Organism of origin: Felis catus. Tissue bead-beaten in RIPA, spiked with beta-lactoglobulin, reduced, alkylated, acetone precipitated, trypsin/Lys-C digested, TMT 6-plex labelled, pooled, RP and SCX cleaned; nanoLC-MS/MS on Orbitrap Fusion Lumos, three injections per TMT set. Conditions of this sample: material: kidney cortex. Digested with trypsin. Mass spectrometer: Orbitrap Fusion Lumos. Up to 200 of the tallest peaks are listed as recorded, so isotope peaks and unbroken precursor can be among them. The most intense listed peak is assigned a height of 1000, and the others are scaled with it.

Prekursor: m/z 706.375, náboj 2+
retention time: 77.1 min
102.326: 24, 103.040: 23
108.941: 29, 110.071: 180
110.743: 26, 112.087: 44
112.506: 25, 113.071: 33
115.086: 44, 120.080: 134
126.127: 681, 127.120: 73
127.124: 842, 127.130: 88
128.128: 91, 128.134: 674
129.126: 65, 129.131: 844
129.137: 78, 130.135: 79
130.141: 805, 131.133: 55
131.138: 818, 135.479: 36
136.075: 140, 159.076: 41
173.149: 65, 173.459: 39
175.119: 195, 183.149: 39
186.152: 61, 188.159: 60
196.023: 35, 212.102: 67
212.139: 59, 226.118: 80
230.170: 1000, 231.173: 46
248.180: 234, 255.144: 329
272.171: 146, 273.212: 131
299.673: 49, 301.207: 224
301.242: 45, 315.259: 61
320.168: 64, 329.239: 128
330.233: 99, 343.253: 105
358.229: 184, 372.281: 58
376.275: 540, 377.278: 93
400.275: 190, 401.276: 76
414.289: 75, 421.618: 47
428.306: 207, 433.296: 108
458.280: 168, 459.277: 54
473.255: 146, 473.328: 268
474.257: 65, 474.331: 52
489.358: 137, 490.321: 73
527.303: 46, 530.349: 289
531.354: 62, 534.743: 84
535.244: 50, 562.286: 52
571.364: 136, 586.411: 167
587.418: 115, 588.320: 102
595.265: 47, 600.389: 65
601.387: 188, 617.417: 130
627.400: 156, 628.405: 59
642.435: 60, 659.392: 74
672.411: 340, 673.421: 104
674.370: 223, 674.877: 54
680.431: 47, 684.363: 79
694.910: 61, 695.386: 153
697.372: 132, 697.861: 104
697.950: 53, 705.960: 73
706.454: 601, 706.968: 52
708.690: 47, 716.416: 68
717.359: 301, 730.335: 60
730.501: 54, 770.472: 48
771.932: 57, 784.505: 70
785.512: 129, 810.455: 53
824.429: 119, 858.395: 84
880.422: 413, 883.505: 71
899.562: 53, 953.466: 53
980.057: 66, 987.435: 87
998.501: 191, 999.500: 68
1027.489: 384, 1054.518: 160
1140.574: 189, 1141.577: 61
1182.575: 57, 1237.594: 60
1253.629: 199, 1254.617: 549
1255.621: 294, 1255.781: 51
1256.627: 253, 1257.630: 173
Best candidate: [+229.1629]-QTEEYFLPR (99%)
Modified residues: a TMT 6/10/11-plex tag on the N-terminus
Calculated mass: 1410.7346 Da
Explained intensity: 48%
Protein: Glutamine-dependent NAD(+) synthetase (NADSYN1, A0ABI7W2E5)
Observed mass: 1410.735 Da
Marked peaks: cleaved tag = 230.170, reporter = 129.131, reporter = 127.124, reporter = 131.138, reporter = 130.141, reporter = 126.127, reporter = 128.134, b5 = 880.422, b6 = 1027.489, y2-17 = 255.144, b4 = 717.359, y1 = 175.119, b7 = 1140.574, b1 = 358.229, y8 = 1054.518, y5 = 695.386, y2 = 272.171, Imm-Y = 136.075, Imm-F = 120.080, parent-18(2+) = 697.372, y6 = 824.429, parent-17(2+) = 697.861, b3 = 588.320, a1 = 330.233, reporter = 128.128, reporter = 127.130, reporter = 130.135, reporter = 129.137, reporter = 127.120, a6 = 999.500, reporter = 129.126, b7 M+1 = 1141.577, reporter = 131.133, b2 = 459.277, y7 = 953.466, cleaved tag M+1 = 231.173, Imm-R-17 = 112.087